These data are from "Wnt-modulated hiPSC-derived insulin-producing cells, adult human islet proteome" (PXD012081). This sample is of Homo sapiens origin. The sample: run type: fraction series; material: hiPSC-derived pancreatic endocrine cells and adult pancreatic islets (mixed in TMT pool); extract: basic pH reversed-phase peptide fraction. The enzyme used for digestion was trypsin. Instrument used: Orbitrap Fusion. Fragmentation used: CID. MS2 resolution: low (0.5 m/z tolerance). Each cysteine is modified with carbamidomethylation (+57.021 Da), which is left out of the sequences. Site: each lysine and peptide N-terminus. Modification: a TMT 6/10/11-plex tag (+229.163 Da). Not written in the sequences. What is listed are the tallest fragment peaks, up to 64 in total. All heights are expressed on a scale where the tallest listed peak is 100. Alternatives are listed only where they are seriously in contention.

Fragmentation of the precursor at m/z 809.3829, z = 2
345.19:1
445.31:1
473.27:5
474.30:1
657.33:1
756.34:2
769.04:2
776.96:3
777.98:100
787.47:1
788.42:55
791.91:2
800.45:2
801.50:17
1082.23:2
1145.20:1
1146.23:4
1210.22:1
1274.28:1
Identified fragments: b1 +D (345.19) | b3 +GA (473.27) | b5 +PS (657.33) | b3 13C (474.30)
Assignment: DGAPSPM[Oxidation]MPNEAR
Conf.: 0.50
Alternatives: DGAPSPMM[Oxidation]PNEAR (0.35)
These differ only in where the modification sits.
Measured neutral mass: 1616.751 Da